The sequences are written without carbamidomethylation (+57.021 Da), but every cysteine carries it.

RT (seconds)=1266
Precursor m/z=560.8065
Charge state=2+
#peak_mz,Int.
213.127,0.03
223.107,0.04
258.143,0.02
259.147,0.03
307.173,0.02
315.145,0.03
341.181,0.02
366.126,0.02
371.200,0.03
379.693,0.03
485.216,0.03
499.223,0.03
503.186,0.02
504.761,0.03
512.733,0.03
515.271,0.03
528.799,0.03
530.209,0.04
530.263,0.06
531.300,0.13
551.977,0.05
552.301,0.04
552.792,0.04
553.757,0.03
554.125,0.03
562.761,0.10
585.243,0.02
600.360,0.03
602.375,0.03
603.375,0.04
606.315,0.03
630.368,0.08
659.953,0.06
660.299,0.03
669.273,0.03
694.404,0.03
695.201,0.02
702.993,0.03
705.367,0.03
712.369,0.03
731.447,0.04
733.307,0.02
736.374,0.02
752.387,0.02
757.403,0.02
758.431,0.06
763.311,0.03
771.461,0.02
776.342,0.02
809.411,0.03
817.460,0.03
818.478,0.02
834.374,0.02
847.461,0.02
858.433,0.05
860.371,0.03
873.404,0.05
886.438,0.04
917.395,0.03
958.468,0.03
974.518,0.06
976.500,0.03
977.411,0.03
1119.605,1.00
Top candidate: RINFVQSEK, 90%
Modified residues: none
Bonds covered: 4 of 8
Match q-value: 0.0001
Protein: Susd and RagB outer membrane lipoprotein (SAMN05444388_10227, A0A1M5IBB6)
Position in protein: 485-493
Taxon: Flavobacterium johnsoniae
Residues the ladder does not order: R1-F4, S7-E8
Fragment annotation:
258.143  y2-H2O
307.173  b5-NH3 2+
371.200  b6-NH3 2+
531.300  b4
552.301  precursor-NH3 2+
602.375  a5
630.368  b5
758.431  b6
974.518  b8

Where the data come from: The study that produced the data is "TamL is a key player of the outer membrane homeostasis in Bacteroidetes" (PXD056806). Derived from Flavobacterium johnsoniae. Experimental condition: medium: CYE medium. Proteins were digested with trypsin. Acquisition was done on timsTOF Pro.